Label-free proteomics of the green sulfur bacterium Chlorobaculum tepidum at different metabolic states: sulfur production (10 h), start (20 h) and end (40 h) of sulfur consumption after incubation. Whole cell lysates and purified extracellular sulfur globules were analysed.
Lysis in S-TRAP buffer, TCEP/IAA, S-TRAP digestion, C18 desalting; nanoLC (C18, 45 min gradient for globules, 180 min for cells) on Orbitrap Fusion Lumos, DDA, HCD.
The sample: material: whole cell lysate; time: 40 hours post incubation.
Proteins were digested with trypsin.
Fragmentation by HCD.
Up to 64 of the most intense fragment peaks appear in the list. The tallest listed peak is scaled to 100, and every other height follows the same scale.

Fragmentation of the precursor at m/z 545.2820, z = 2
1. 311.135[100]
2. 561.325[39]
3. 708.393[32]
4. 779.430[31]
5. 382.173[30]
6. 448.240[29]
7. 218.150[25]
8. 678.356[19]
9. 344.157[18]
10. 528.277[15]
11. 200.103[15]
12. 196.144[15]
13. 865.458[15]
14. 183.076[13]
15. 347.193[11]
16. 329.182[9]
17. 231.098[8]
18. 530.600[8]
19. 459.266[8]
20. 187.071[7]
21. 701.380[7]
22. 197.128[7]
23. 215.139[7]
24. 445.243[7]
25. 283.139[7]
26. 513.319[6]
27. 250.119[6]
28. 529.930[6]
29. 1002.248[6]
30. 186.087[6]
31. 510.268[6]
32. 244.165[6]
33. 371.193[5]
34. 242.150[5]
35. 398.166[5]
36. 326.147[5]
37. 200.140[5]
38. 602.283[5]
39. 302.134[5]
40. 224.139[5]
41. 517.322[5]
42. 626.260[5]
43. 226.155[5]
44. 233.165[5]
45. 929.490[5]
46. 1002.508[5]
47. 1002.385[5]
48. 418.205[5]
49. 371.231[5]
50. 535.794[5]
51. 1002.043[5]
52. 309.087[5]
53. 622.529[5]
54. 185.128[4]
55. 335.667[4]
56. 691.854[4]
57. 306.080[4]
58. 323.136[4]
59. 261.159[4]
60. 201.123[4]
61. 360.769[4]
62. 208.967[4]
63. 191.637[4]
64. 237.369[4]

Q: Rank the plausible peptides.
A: (pyro)-QAQAFLTEAK (prob. 0.99)

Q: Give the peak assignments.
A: b3 311.135 | y5 561.325 | y6 708.393 | y7 779.430 | b4 382.173 | y4 448.240 | y2 218.150 | internal AQ 200.103 | b2 183.076 | y3 347.193 | y3-18 329.182 | internal TE 231.098 | internal LT-18 197.128 | internal LT 215.139 | y8-18^2+ 445.243 | a3 283.139 | y2-18 200.140 | internal TEA 302.134 | internal FL-28 233.165 | internal AQAF 418.205 | internal FL 261.159 | y2-17 201.123

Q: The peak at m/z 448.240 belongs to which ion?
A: m/z 448.240 is y4: the last 4 residues (TEAK), charge 1+.

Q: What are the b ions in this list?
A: b2, b3 and b4.

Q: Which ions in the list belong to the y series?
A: y2, y3, y4, y5, y6 and y7.

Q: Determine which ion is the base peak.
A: For m/z 311.135, the assignment is b3: the first 3 residues (QAQ), charge 1+.